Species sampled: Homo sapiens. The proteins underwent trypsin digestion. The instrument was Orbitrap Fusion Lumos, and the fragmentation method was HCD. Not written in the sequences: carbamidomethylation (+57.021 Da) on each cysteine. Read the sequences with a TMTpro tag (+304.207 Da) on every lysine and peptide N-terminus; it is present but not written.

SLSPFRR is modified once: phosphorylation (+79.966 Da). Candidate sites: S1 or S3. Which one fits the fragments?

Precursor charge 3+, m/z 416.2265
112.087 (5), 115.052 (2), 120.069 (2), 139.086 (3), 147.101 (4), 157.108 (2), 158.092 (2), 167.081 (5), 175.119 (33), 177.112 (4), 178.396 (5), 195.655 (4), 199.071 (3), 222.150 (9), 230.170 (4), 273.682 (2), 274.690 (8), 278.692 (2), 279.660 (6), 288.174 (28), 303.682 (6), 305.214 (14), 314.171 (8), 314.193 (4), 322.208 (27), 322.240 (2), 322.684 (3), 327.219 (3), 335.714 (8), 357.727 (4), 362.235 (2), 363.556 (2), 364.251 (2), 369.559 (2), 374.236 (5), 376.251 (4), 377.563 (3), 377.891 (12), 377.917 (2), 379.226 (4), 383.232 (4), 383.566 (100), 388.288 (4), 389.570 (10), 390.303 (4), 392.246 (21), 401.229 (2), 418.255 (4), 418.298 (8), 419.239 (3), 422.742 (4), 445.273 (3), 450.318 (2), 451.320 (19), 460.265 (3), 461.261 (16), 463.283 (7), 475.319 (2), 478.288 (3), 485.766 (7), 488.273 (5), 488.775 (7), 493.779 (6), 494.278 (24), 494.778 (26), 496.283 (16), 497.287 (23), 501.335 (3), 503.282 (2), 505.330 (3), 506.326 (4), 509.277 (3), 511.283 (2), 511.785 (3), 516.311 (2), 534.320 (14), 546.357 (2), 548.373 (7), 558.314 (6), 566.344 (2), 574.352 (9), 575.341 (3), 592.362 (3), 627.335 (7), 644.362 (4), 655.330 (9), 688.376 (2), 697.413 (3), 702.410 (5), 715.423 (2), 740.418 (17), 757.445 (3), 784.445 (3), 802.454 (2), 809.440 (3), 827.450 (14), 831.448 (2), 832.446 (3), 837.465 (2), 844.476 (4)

site: S3 | peptide: SLS[Phospho]PFRR. Compatible with b1 at 392.246 and b2 at 505.330: S3. Not compatible: S1.

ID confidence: 99%
Matched peaks: 175.119 -> y1; 478.288 -> y3; 575.341 -> y4; 288.174 -> y4^2; 392.246 -> b1; 505.330 -> b2; 157.108 -> y1-H2O; 158.092 -> y1-NH3; 314.193 -> y2-NH3; 461.261 -> y3-NH3; 558.314 -> y4-NH3; 279.660 -> y4-NH3^2; 644.362 -> y5-H3PO4; 322.684 -> y5-H3PO4^2; 757.445 -> y6-H3PO4; 379.226 -> y6-H3PO4^2; 574.352 -> b3-H3PO4; 364.251 -> a1; 383.566 -> p-H3PO4^3; 401.229 -> int(PFR); 112.087 -> imm R-NH3; 305.214 -> intact tag